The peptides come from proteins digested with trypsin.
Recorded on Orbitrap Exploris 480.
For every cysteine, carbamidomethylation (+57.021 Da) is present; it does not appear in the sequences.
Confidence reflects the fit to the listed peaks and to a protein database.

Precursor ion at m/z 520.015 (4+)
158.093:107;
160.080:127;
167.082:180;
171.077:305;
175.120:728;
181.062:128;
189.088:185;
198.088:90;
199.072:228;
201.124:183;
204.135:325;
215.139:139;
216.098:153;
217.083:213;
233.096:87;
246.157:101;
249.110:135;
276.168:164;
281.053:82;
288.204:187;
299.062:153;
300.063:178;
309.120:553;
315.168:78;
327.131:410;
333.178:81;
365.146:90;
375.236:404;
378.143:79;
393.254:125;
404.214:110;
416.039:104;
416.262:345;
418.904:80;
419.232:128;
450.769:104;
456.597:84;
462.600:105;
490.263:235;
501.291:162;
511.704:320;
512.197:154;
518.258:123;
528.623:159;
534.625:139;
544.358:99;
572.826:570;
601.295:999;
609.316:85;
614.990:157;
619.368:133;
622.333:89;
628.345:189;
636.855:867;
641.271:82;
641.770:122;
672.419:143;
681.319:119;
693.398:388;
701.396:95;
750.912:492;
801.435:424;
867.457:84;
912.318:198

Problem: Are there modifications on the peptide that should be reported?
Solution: No modification to report.

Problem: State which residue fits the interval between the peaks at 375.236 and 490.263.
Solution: Here the gap is 115.027, a match for aspartate (D) with its residue mass of 115.027.

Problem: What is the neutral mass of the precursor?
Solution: 2076.031 Da, found by subtracting 1.00728 from the m/z and multiplying the difference by 4.

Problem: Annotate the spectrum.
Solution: y1 at 175.120 | y2 at 276.168 | y3 at 375.236 | y4 at 490.263 | y9++ at 572.826 | y10++ at 636.855 | y11++ at 693.398 | y11+++ at 462.600 | y12++ at 750.912 | y13++ at 801.435 | y13+++ at 534.625 | b2 at 217.083 | b15+++ at 601.295 | y1-NH3 at 158.093 | y10-NH3++ at 628.345 | b2-H2O at 199.072 | b3-H2O at 327.131 | a2 at 189.088 | int. SQ-H2O at 198.088 | int. VT at 201.124 | int. SQ at 216.098 | int. MT at 233.096

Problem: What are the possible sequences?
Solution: ESQMTDIQKQIREDVTR (confident, 99%)

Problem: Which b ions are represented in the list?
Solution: b2 and b15.